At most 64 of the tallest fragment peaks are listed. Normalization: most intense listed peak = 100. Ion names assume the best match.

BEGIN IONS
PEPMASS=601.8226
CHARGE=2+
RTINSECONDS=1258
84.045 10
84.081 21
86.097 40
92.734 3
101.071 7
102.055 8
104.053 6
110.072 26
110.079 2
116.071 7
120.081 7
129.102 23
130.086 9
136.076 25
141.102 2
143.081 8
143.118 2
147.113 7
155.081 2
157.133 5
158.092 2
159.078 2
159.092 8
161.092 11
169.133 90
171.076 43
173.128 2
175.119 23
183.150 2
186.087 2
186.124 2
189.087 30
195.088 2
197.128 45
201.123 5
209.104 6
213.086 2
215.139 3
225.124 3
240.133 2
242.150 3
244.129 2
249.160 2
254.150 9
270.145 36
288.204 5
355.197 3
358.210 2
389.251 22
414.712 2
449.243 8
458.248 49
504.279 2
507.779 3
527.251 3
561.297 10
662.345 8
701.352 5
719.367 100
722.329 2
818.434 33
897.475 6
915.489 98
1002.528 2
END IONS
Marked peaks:
m/z 86.097: immonium L/I
m/z 158.092: y1-NH3+
m/z 159.078: int. GT
m/z 161.092: a2+
m/z 169.133: int. VP-CO
m/z 171.076: b2-H2O+
m/z 173.128: int. TV-CO
m/z 175.119: y1+
m/z 189.087: b2+
m/z 197.128: int. VP
m/z 201.123: int. TV
m/z 215.139: int. TL
m/z 254.150: int. PVG
m/z 270.145: b3-H2O+
m/z 288.204: y2+
m/z 355.197: int. PVGT
m/z 389.251: y3+
m/z 449.243: y9-H2O++
m/z 458.248: y9++
m/z 504.279: y4+
m/z 507.779: y10++
m/z 561.297: y5+
m/z 662.345: y6+
m/z 701.352: y7-H2O+
m/z 719.367: y7+
m/z 818.434: y8+
m/z 897.475: y9-H2O+
m/z 915.489: y9+
Peptide: STVPVGTGDTLR
Estimated confidence: 99%
Chemical formula: C50H87N15O19
Theoretical neutral mass: 1201.6303 Da
Mass error: +0.3 ppm
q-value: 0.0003
Measured neutral mass: 1201.631 Da

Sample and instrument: Proteins were proteolysed with trypsin. Instrument of acquisition: Q Exactive.